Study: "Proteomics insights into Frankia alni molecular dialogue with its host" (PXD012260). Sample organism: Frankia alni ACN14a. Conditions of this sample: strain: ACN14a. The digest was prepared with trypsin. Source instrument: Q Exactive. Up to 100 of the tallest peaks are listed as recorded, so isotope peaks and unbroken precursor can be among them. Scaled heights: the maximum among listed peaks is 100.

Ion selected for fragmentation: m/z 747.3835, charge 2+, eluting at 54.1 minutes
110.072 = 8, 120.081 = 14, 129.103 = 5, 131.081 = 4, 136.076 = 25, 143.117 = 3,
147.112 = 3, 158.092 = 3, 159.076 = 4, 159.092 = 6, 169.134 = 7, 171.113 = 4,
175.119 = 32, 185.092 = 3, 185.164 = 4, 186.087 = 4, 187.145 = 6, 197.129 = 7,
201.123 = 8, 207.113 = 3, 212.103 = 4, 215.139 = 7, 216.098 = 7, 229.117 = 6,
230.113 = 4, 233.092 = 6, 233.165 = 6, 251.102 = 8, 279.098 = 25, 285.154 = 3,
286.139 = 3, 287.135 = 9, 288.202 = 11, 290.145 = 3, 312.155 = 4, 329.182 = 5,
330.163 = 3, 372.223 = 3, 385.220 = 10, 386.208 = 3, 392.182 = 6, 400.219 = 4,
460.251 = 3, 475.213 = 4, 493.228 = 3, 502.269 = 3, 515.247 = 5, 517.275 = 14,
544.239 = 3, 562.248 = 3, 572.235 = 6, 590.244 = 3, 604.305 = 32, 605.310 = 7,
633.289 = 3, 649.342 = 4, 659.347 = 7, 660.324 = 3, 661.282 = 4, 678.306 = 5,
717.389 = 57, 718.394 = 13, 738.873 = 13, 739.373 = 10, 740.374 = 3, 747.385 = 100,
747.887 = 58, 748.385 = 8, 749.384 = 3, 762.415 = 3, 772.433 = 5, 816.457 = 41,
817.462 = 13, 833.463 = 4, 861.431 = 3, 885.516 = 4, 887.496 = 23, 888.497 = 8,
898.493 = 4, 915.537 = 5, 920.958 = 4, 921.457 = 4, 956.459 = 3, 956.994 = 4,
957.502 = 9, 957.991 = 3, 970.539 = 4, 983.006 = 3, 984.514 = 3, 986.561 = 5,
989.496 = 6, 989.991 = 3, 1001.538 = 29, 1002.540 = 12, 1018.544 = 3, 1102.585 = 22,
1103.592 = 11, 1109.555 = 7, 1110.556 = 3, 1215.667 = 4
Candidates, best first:
  YDLTNAVLSGGLDR, probability 99%
Formula: C64H104N18O23 | Calculated mass: 1492.7522 Da | Precursor error: +0.2 ppm | Share of listed intensity explained: 75% | Cleavages seen: 11 of 13 | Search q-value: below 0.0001 | Taxon: Frankia alni | Observed mass: 1492.752 Da
Fragment matches: y1 (175.119) | y2 (290.145) | y4 (460.251) | y5 (517.275) | y6 (604.305) | y7 (717.389) | y8 (816.457) | y9 (887.496) | y10 (1001.538) | y11 (1102.585) | y12 (1215.667) | b2 (279.098) | b3 (392.182) | b4 (493.228) | b6 (678.306) | y1-NH3 (158.092) | y3-H2O (385.220) | y8-NH3++ (400.219) | y10-NH3 (984.514) | b5-NH3 (590.244) | b6-NH3 (661.282) | a2 (251.102) | precursor-NH3++ (738.873) | precursor++ (747.385) | internal AV-CO (143.117) | internal AV (171.113) | internal NA (186.087) | internal LT-CO (187.145) | internal LT-H2O (197.129) | internal LS (201.123) | internal LT (215.139) | internal TN (216.098) | internal DL (229.117) | internal NAV (285.154) | internal GLD (286.139) | internal TNA (287.135) | internal DLT-H2O (312.155) | internal LTN (329.182) | internal DLT (330.163) | immonium Y (136.076) | y6 iso1 (605.310) | y7 iso1 (718.394) | precursor-NH3++ iso1 (739.373) | precursor++ iso1 (747.887) | precursor++ iso2 (748.385) | y8 iso1 (817.462) | y9 iso1 (888.497) | y10 iso1 (1002.540) | y11 iso1 (1103.592)